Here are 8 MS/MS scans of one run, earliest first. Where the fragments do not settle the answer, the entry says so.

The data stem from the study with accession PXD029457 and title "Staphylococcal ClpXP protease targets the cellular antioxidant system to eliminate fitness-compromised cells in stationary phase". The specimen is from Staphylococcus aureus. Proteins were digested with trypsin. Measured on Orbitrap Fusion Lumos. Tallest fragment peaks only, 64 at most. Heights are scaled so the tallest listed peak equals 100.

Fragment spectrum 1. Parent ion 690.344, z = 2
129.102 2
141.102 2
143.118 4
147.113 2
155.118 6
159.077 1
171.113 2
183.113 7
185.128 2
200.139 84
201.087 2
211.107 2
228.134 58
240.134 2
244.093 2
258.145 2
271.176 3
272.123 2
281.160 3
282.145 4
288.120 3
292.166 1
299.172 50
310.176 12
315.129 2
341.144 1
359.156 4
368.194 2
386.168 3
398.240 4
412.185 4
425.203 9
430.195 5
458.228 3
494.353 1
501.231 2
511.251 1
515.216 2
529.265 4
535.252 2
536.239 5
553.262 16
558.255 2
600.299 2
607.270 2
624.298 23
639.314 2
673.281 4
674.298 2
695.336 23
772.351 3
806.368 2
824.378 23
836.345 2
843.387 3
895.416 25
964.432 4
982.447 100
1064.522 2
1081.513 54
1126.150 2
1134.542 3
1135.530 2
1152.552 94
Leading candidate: NIAVSAEAAQDYK (prob. 0.99)
Measured neutral mass: 1378.673 Da; Stretches of unproven order: N1-I2
Annotated peaks: 129.102 is y1-H2O; 143.118 is int AV-CO; 147.113 is y1; 159.077 is int SA; 171.113 is int AV; 185.128 is int IA; 200.139 is a2; 201.087 is int AE; 211.107 is b2-NH3; 228.134 is b2; 240.134 is int AVS-H2O; 244.093 is int QD; 258.145 is int AVS; 271.176 is a3; 272.123 is int AEA; 281.160 is b3-H2O; 282.145 is b3-NH3; 288.120 is int SAE; 292.166 is y2-H2O; 299.172 is b3; 310.176 is y2; 315.129 is int AQD; 359.156 is int SAEA; 386.168 is int AAQD; 398.240 is b4; 425.203 is y3; 535.252 is y4-H2O; 536.239 is y4-NH3; 553.262 is y4; 607.270 is y5-NH3; 624.298 is y5; 695.336 is y6; 806.368 is y7-H2O; 824.378 is y7; 895.416 is y8; 964.432 is y9-H2O; 982.447 is y9; 1081.513 is y10; 1134.542 is y11-H2O; 1135.530 is y11-NH3; 1152.552 is y11

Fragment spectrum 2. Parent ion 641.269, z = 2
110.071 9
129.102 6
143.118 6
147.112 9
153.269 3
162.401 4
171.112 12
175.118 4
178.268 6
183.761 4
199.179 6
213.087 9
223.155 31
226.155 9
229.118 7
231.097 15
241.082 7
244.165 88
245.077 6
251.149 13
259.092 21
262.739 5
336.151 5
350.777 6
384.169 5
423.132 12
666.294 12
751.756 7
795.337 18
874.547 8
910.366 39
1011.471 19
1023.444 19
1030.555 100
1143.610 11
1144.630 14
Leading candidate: EELDEC(+57.02)FDPK (prob. 0.99)
Measured neutral mass: 1280.523 Da; Stretches of unproven order: C6-D8
Annotated peaks: 129.102 is y1-H2O; 147.112 is y1; 213.087 is int DP; 226.155 is y2-H2O; 229.118 is int LD; 231.097 is a2; 241.082 is b2-H2O; 244.165 is y2; 245.077 is int DE; 259.092 is b2; 423.132 is int C(+57.02)FD; 666.294 is y5; 795.337 is y6; 910.366 is y7; 1023.444 is y8

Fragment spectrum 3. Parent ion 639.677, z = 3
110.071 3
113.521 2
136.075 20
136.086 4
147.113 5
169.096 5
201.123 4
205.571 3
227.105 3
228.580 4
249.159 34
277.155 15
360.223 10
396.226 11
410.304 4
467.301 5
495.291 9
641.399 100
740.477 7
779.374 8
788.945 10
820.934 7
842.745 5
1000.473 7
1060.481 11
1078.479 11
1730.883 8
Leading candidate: LYLTSHM(+15.99)DTVVPAINVK (prob. 0.90)
Measured neutral mass: 1916.009 Da; Stretches of unproven order: L1-Y2, L3-T9, P12-I14, N15-V16
Annotated peaks: 110.071 is imm. H; 136.075 is imm. Y; 147.113 is y1; 169.096 is int PA; 201.123 is int TV; 249.159 is a2; 277.155 is b2; 360.223 is y3; 396.226 is int PAIN; 495.291 is int PAINV; 641.399 is y6; 820.934 is y15 2+; 1060.481 is b9-H2O; 1078.479 is b9

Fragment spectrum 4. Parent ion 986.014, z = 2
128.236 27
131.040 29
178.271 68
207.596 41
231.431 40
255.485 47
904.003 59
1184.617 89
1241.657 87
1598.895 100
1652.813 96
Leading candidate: LLEPNYGGINLEDISAPR (prob. 0.60)
Measured neutral mass: 1970.013 Da
Annotated peaks: 1184.617 is b11; 1241.657 is y12

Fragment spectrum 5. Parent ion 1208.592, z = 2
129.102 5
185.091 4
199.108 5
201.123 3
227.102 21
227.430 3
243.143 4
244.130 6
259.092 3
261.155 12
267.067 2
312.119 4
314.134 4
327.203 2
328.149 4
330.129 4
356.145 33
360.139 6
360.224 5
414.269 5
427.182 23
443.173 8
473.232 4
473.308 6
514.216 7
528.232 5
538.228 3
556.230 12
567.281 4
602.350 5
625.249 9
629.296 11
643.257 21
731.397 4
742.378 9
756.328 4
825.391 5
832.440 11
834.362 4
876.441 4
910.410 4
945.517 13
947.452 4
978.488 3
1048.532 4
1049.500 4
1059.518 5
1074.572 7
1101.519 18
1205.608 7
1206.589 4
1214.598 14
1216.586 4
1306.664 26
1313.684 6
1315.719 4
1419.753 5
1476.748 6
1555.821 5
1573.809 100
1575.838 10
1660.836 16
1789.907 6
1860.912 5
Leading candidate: LSPEEAESPGITMEITEELVNK (prob. 0.99)
Measured neutral mass: 2415.169 Da; Stretches of unproven order: L1-S2, P3-E5, N21-K22
Annotated peaks: 129.102 is y1-H2O; 185.091 is int SP; 199.108 is int PE-CO; 201.123 is b2; 227.102 is int PE; 243.143 is y2-H2O; 244.130 is y2-NH3; 259.092 is int EE; 261.155 is y2; 312.119 is int EEA-H2O; 314.134 is int SPE; 327.203 is int LVN; 330.129 is int EEA; 356.145 is int PEE; 360.139 is int TEE; 360.224 is y3; 427.182 is int PEEA; 443.173 is int SPEE; 473.308 is y4; 602.350 is y5; 629.296 is int PGITME; 643.257 is int PEEAES; 731.397 is y6; 756.328 is b7; 832.440 is y7; 945.517 is y8; 1074.572 is y9; 1205.608 is y10; 1306.664 is y11; 1419.753 is y12; 1476.748 is y13; 1555.821 is y14-H2O; 1573.809 is y14; 1660.836 is y15; 1789.907 is y16; 1860.912 is y17

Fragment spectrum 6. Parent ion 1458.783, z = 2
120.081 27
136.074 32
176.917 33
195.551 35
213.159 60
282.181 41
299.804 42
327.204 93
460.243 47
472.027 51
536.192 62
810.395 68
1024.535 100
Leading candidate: LVNVPALSDVETINNVLTTLNADVTYK (prob. 0.60)
Measured neutral mass: 2915.551 Da
Annotated peaks: 136.074 is imm. Y; 213.159 is b2; 282.181 is int PAL; 327.204 is b3; 810.395 is y7; 1024.535 is y9

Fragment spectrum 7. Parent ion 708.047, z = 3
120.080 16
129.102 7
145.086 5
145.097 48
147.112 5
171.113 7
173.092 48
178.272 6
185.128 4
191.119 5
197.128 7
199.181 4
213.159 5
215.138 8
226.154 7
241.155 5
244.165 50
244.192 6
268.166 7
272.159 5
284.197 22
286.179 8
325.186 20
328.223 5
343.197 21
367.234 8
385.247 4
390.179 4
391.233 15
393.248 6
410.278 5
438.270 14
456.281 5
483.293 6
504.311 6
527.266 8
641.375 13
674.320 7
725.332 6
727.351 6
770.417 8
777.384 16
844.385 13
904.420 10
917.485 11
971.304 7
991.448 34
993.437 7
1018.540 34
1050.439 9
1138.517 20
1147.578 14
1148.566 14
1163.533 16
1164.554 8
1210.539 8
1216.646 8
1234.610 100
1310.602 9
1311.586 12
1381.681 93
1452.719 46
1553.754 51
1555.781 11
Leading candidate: TAIGLITAFSETFEHLFPK (prob. 0.99)
Measured neutral mass: 2121.119 Da; Stretches of unproven order: T1-A2
Annotated peaks: 120.080 is imm. F; 129.102 is y1-H2O; 145.097 is a2; 147.112 is y1; 171.113 is int IG; 173.092 is b2; 185.128 is int AI; 197.128 is int IT-H2O; 215.138 is int IT; 226.154 is y2-H2O; 244.165 is y2; 268.166 is b3-H2O; 284.197 is int IGL; 286.179 is b3; 325.186 is b4-H2O; 328.223 is int LIT; 343.197 is b4; 391.233 is y3; 438.270 is b5-H2O; 456.281 is b5; 504.311 is y4; 641.375 is y5; 770.417 is y6; 777.384 is y13 2+; 917.485 is y7; 1018.540 is y8; 1147.578 is y9; 1234.610 is y10; 1381.681 is y11; 1452.719 is y12; 1553.754 is y13

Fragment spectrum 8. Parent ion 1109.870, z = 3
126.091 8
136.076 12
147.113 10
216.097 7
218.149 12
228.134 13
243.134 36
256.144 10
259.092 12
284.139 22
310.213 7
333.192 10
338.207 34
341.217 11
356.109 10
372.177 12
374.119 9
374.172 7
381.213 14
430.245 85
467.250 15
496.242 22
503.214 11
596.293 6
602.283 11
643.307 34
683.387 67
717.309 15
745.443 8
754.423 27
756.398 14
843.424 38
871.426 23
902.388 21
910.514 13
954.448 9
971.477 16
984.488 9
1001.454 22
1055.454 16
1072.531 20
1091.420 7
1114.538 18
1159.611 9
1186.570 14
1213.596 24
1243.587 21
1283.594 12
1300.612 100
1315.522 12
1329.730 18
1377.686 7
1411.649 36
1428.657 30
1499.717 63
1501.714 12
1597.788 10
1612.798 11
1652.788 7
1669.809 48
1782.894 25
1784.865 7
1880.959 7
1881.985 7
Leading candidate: (-17.03)-QILEEDENTDYLVLGIAQGGNTQSLFDYAK (prob. 0.99)
Measured neutral mass: 3326.588 Da; Stretches of unproven order: Q1-L3, D6-T9, D10-L12
Annotated peaks: 136.076 is imm. Y; 147.113 is y1; 216.097 is int NT; 218.149 is y2; 243.134 is int LE; 259.092 is int EE; 310.213 is a3; 338.207 is b3; 356.109 is int EED-H2O; 372.177 is int LEE; 374.119 is int EED; 381.213 is y3; 467.250 is b4; 496.242 is y4; 596.293 is b5; 643.307 is y5; 756.398 is y6; 843.424 is y7; 954.448 is y8-NH3; 971.477 is y8; 1055.454 is b9; 1072.531 is y9; 1186.570 is y10; 1243.587 is y11; 1283.594 is y12-NH3; 1300.612 is y12; 1315.522 is b11-H2O; 1411.649 is y13-NH3; 1428.657 is y13; 1499.717 is y14; 1612.798 is y15; 1652.788 is y16-NH3; 1669.809 is y16; 1782.894 is y17; 1881.985 is y18